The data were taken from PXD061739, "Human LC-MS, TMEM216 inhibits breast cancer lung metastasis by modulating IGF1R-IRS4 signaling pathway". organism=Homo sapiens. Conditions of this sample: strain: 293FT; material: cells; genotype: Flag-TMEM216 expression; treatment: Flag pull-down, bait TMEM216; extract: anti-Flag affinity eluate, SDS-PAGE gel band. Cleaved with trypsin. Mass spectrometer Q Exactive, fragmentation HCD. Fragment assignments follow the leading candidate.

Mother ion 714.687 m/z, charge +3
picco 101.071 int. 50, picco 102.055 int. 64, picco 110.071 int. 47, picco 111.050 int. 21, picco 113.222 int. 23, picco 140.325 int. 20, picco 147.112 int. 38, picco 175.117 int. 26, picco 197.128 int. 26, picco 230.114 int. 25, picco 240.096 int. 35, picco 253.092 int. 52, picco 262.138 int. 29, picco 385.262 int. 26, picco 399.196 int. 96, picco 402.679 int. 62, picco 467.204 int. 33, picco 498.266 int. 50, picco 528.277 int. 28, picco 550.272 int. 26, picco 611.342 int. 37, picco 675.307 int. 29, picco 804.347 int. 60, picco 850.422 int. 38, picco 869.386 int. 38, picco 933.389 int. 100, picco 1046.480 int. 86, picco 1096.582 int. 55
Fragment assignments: 933.389 = b7, 399.196 = y3, 1046.480 = b8, 102.055 = imm E, 402.679 = b6²⁺, 804.347 = b6, 1096.582 = y9, 253.092 = internal-HD, 498.266 = y4, 101.071 = imm Q, 110.071 = imm H, 850.422 = y7-NH3, 147.112 = y1, 611.342 = y5, 467.204 = b7²⁺, 262.138 = y2, 675.307 = b5, 528.277 = b4, 230.114 = internal-TQ
Proposed peptide: LREEM(ox)EEITQQQLVHDK, 99%
Modifications: oxidation on M5 | Share of listed intensity explained: 80% | Bond coverage: 10 of 16 | From protein: Serine/threonine-protein kinase mTOR (MTOR, P42345) | Location: 282-298 | Organism: Homo sapiens